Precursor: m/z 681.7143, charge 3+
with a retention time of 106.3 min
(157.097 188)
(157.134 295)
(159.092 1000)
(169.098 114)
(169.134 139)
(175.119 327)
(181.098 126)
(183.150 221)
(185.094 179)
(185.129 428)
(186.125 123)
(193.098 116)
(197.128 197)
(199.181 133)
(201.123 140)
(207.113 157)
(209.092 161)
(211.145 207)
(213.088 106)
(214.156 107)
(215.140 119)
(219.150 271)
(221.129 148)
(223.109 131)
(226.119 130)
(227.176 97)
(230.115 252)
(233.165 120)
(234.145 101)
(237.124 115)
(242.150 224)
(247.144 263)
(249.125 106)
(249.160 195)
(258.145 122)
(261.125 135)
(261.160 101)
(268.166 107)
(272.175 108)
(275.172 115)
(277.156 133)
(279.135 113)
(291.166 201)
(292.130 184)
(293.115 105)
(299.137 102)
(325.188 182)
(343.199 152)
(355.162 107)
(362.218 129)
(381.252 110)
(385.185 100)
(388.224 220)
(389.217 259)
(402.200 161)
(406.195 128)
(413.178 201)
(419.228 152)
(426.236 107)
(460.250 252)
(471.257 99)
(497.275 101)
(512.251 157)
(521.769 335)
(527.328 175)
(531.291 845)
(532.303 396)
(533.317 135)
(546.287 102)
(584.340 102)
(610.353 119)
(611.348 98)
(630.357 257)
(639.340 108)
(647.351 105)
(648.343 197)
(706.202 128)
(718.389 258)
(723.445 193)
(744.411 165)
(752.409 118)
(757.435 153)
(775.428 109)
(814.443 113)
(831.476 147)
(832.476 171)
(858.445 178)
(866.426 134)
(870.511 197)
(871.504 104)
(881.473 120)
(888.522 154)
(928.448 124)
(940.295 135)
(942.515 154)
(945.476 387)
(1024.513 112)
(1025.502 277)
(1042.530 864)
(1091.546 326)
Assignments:
| m/z | ion |
|---|---|
| 275.172 | y2 |
| 389.217 | y3 |
| 460.250 | y4 |
| 531.291 | y5 |
| 630.357 | y6 |
| 858.445 | y8 |
| 945.476 | y9 |
| 1042.530 | y10 |
| 521.769 | y10++ |
| 185.129 | b2 |
| 888.522 | b8 |
| 258.145 | y2-NH3 |
| 928.448 | y9-NH3 |
| 1024.513 | y10-H2O |
| 1025.502 | y10-NH3 |
| 381.252 | b4-H2O |
| 723.445 | b7-H2O |
| 870.511 | b8-H2O |
| 871.504 | b8-NH3 |
| 157.134 | a2 |
| 242.150 | int. VAA |
| 299.137 | int. PSN |
| 325.188 | int. LTQ-H2O |
| 343.199 | int. LTQ |
| 385.185 | int. AANQ |
| 413.178 | int. PSNN |
| 512.251 | int. PSNNV |
Candidates, best first:
1) IALTQLTFLPSNNVAANQK (0.99)
Mods: none
Molecular formula: C91H151N25O28
Calculated monoisotopic mass: 2042.1160 Da

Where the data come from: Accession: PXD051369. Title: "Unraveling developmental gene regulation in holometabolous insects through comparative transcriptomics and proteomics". Sample: Bombyx mori. Developmental time course of the silkworm Bombyx mori covering egg, larval, pupal and adult stages, profiled by paired proteomics and 3' RNA-seq from the same whole-animal samples. Five pooled replicates per timepoint were measured by label-free single-shot proteomics to characterise stage-specific protein dynamics and compare them with transcripts and with Drosophila melanogaster. Cleaved with trypsin. The mass spectrometer used was Orbitrap Exploris 480, with HCD as the fragmentation method.